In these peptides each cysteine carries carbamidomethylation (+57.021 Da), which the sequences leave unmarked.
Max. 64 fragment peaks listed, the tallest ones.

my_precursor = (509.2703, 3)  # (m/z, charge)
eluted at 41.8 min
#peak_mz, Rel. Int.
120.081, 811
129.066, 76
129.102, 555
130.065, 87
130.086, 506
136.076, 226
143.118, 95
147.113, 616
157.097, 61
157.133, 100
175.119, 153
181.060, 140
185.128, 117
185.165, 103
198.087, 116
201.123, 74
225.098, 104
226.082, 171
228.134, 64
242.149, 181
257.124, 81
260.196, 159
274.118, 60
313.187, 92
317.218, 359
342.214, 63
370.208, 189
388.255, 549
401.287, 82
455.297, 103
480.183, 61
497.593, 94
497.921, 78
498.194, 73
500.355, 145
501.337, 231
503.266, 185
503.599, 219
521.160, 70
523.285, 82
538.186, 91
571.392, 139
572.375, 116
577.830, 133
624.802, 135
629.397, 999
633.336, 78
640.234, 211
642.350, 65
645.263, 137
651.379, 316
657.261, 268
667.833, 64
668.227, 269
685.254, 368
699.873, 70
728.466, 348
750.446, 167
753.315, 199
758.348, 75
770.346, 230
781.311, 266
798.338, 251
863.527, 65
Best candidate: QNEGSFLVGAIAGLK plus a sodium ion in place of a proton (+21.982 Da), site not determined, 90%
From protein: Basic membrane protein family protein (COPRO5265_0859, B5Y8V0)
Position in protein: 158-172
Protein's organism: Coprothermobacter proteolyticus
Peak labels: 120.081 [imm F], 129.066 [internal GA], 129.102 [y1-H2O], 130.086 [y1-NH3], 147.113 [y1], 157.097 [internal VG], 157.133 [internal AI-CO], 185.128 [internal AI], 225.098 [b2-H2O], 226.082 [b2-NH3], 228.134 [internal VGA], 242.149 [internal GAI], 260.196 [y2], 313.187 [internal GAIA], 317.218 [y3], 388.255 [y4], 501.337 [y5], 503.266 [precursor-H2O 3+], 503.599 [precursor-NH3 3+], 521.160 [b5-NH3], 538.186 [b5], 572.375 [y6], 629.397 [y7], 642.350 [y13 2+], 657.261 [a6], 668.227 [b6-NH3], 685.254 [b6], 728.466 [y8], 770.346 [a7], 781.311 [b7-NH3], 798.338 [b7]

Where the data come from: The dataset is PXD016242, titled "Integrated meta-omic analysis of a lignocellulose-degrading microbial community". Experimental condition: organism: SEM1b microbial consortium (Ruminiclostridium thermocellum, Coprothermobacter proteolyticus, Methanothermobacter thermautotrophicus and others); material: cells from culture; medium: spruce cellulose medium; time: 13 h. Peptides were produced with trypsin as the protease. The peptide ions were fragmented by HCD; the mass spectrometer was Q Exactive.